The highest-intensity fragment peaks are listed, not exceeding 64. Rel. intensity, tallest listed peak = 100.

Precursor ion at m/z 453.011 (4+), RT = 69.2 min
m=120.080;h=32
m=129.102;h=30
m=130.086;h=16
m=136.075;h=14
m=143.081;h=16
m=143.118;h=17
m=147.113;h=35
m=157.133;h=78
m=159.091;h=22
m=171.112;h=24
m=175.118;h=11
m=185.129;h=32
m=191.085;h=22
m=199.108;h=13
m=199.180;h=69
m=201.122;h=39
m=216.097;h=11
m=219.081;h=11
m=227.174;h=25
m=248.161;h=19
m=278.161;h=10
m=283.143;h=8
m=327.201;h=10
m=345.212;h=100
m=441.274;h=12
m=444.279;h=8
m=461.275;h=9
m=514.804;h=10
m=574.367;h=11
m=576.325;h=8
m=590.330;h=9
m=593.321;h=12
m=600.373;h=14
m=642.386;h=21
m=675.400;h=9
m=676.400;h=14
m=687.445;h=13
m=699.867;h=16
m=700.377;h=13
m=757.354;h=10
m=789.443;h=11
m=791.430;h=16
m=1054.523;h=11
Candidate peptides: {"LLALSQEHKFPTVPTK": 0.99}
Modifications: none; Intensity explained: 66%; Taxon: Rattus norvegicus
Ion assignments: y3 = 345.212, LA-CO internal = 157.133, a2 = 199.180, LS internal = 201.122, y1 = 147.113, LA internal = 185.129, Imm-F = 120.080, y1-H2O = 129.102, b2 = 227.174, PT-CO internal = 171.112, y6 = 642.386, y2 = 248.161, y12++ = 699.867, y1-NH3 = 130.086, PT internal = 199.108, y7 = 789.443, SQ internal = 216.097, y3-H2O = 327.201, y4 = 444.279

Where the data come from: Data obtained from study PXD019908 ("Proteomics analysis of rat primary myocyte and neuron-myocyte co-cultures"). The specimen is from Rattus norvegicus. The peptides come from proteins digested with trypsin. Analysis was carried out on Q Exactive.